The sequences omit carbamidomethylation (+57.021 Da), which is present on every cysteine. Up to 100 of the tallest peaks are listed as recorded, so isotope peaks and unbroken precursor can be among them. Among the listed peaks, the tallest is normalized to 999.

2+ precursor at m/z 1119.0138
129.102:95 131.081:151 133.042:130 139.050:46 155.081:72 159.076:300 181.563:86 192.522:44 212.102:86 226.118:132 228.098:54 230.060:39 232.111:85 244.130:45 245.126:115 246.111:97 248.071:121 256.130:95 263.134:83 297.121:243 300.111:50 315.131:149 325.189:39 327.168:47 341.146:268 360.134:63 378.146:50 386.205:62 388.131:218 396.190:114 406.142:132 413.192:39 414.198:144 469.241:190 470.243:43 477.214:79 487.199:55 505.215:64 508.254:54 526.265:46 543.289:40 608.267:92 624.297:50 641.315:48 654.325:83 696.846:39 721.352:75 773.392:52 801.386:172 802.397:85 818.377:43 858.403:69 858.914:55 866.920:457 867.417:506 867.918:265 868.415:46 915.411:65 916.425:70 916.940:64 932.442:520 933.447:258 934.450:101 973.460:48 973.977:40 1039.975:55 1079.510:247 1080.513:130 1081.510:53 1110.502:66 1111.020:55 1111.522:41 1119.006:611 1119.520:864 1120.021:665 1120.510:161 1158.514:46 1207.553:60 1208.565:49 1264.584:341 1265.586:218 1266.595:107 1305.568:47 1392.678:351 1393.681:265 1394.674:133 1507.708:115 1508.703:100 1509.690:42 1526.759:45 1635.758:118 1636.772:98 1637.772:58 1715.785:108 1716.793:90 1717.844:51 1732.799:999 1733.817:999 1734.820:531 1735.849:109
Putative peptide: SASCVPGADKGQFPNLCRLC, confident, 99%
Mods: only the fixed ones | Chemical formula: C92H149N29O30S3 | Monoisotopic mass: 2236.0187 Da | Error: -2.5 ppm | Backbone bonds with an ion: 13 of 19 | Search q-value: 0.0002
Interpreted peaks: 1732.799 = y15 | 1733.817 = y15 isotope | 1734.820 = y15 2nd isotope | 932.442 = y7 | 867.417 = y15 2+ isotope | 866.920 = y15 2+ | 1392.678 = y11 | 1264.584 = y10 | 159.076 = b2 | 341.146 = PGAD internal | 867.918 = y15 2+ 2nd isotope | 1393.681 = y11 isotope | 933.447 = y7 isotope | 1079.510 = y8 | 388.131 = b4-H2O | 1265.586 = y10 isotope | 469.241 = PGADK internal | 131.081 = a2 | 1394.674 = y11 2nd isotope | 226.118 = PGA internal | 406.142 = b4 | 1080.513 = y8 isotope | 133.042 = imm C(cam) | 248.071 = SC internal | 1635.758 = y14 | 1507.708 = y12 | 245.126 = FP internal | 1715.785 = y15-NH3 | 1266.595 = y10 2nd isotope | 934.450 = y7 2nd isotope | 1508.703 = y12 isotope | 1636.772 = y14 isotope | 246.111 = b3 | 608.267 = y4 | 1716.793 = y15-NH3 isotope | 212.102 = PN internal | 477.214 = a5 | 721.352 = y5 | 155.081 = PG internal | 858.403 = y15-NH3 2+ | 1110.502 = parent-NH3 2+ | 915.411 = y7-NH3 | 505.215 = b5 | 1207.553 = y9 | 1637.772 = y14 2nd isotope | 1039.975 = y18 2+ | 487.199 = b5-H2O | 228.098 = b3-H2O | 1081.510 = y8 2nd isotope | 378.146 = a4 | 624.297 = y10-NH3 2+ | 1208.565 = y9 isotope | 973.460 = b10 | 641.315 = PNLCR internal | 1305.568 = b13 | 868.415 = y15 2+ 3rd isotope | 1158.514 = b12 | 244.130 = DK internal | 818.377 = y14 2+ | 470.243 = PGADK internal isotope | 696.846 = y11 2+ | 230.060 = SC-H2O internal | 325.189 = PNL internal

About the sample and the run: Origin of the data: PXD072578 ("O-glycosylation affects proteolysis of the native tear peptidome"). Source organism: Homo sapiens. Tear proteins reduced (DTT) and alkylated (IAA), passed through 10 kDa filter; filtrate peptides desalted on Strata-X SPE; nanoLC on Ultimate3000 with Orbitrap Eclipse, HCD-product-dependent ETD/EThcD; Byonic search. Protease treatment was omitted before the peptides were measured. Fragmentation was carried out by HCD, with Orbitrap Eclipse as the instrument.